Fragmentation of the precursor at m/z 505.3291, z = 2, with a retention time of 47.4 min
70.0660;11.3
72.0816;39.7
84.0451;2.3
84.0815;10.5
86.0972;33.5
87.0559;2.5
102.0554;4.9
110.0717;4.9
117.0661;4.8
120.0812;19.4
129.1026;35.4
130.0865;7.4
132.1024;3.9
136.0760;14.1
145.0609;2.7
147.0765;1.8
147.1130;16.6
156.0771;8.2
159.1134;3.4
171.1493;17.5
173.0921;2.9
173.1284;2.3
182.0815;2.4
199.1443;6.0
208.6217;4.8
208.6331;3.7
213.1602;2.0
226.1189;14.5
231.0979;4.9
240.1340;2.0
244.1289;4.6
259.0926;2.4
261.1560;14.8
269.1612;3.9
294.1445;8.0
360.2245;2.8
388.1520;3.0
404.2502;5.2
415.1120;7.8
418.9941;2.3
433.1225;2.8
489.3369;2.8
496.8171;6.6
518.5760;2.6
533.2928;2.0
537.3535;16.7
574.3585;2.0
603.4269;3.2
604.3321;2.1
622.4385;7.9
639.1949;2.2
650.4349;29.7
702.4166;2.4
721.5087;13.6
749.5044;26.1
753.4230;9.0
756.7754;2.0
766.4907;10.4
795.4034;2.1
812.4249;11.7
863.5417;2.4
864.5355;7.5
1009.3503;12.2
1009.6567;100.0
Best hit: RVPLAIVNK (99%)
Mods: none | Elemental formula: C46H84N14O11 | Monoisotopic mass: 1008.6444 Da | Precursor error: -0.7 ppm | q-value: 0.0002 | Precursor neutral mass: 1008.644 Da | Stretches of unproven order: R1-A5
Identified fragments:
Imm-P: 70.0660
Imm-V: 72.0816
Imm-K-NH3: 84.0815
Imm-L/I: 86.0972
Imm-N: 87.0559
y1-H2O: 129.1026
y1-NH3: 130.0865
y1: 147.1130
y2-NH3: 244.1289
y2: 261.1560
y3: 360.2245
prec-NH3++: 496.8171
b5: 537.3535
a6: 622.4385
b6: 650.4349
a7: 721.5087
b7: 749.5044
b8: 863.5417
prec: 1009.6567

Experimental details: Sample: Homo sapiens. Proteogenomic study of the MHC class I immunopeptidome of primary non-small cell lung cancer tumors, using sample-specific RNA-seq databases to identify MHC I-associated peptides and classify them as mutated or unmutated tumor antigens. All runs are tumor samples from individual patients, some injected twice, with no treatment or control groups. Sample details: material: lung tumor tissue; clinical group: non-small cell lung carcinoma; extract: MHC class I immunoprecipitation (W6/32), eluted peptides. Which protease was used? None; the peptides were measured undigested. Data acquired on orbitrap.